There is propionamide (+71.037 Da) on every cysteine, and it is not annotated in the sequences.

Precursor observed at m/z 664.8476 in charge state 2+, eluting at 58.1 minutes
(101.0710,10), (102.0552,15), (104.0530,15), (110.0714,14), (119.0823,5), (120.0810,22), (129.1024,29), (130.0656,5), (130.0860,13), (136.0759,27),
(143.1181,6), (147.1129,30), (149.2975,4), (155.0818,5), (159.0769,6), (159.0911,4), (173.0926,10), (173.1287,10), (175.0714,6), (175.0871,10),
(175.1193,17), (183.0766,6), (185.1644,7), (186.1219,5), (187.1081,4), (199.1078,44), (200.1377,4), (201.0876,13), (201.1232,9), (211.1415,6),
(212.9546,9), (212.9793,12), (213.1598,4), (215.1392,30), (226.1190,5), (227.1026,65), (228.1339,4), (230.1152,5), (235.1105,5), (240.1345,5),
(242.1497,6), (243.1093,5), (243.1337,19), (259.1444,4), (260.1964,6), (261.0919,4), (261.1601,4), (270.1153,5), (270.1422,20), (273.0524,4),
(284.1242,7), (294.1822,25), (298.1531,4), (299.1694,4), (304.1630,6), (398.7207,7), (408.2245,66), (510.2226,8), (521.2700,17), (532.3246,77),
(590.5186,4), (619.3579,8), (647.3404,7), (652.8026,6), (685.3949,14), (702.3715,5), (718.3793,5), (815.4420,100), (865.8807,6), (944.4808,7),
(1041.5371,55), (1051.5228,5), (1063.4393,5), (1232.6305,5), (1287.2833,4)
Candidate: SSIPEPADPLFR
ID confidence: very high
Modifications: none
Elemental formula: C60H93N15O19
Theoretical neutral mass: 1327.6772 Da
Share of listed intensity explained: 40%
Cleavages seen: 6 of 11
Protein's organism: Bos taurus
Precursor neutral mass: 1327.681 Da
Peaks accounted for:
815.4420,y7
532.3246,y4
408.2245,y7++
1041.5371,y9
120.0810,imm. F
270.1422,b3-H2O
521.2700,y9++
175.1193,y1
102.0552,imm. E
510.2226,internal PEPAD
284.1242,internal PAD
944.4808,y8
175.0714,b2

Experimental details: Organism(s): Bos taurus. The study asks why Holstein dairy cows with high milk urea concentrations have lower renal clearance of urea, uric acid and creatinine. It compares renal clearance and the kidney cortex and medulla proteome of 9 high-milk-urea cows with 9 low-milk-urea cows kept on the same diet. Sample conditions: strain: German Holstein; material: kidney cortex and medulla; medium: total mixed ration, 15% crude protein. The sample was digested using trypsin. Acquisition instrument: Q Exactive HF.